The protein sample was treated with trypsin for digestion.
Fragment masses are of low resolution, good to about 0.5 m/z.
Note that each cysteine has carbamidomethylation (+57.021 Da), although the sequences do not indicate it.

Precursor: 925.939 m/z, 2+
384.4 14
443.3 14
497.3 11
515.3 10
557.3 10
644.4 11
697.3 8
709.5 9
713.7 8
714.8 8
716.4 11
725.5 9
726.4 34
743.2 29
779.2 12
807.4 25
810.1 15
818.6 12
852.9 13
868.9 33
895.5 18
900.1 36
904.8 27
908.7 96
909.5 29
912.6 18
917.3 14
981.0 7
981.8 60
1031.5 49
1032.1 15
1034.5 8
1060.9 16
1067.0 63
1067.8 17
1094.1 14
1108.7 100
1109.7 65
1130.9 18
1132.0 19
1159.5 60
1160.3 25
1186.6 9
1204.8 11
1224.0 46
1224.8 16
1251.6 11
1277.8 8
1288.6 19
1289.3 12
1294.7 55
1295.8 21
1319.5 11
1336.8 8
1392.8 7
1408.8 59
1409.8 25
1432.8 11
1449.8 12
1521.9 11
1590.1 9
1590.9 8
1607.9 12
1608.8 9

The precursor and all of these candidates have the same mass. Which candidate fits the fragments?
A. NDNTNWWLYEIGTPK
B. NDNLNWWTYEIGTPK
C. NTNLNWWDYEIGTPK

Answer: C (NTNLNWWDYEIGTPK). Series b and y, matched ions: 7 for A, 9 for B and 15 for C.

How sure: 0.99
Peak identities:
1108.7: y_9
1109.7: y_9 isotope
1408.8: y_11
1294.7: y_10
726.4: b_6-NH3
868.9: y_14 2+
807.4: y_7
1409.8: y_11 isotope
1295.8: y_10 isotope
384.4: y_4-H2O
917.3: parent-H2O 2+
443.3: b_4
1607.9: b_13
1449.8: b_11
818.6: y_13 2+
644.4: y_6
1432.8: b_11-NH3
1521.9: y_12
515.3: y_5
557.3: b_5
725.5: b_6-H2O
1608.8: b_13 isotope
1336.8: b_10
1277.8: y_10-NH3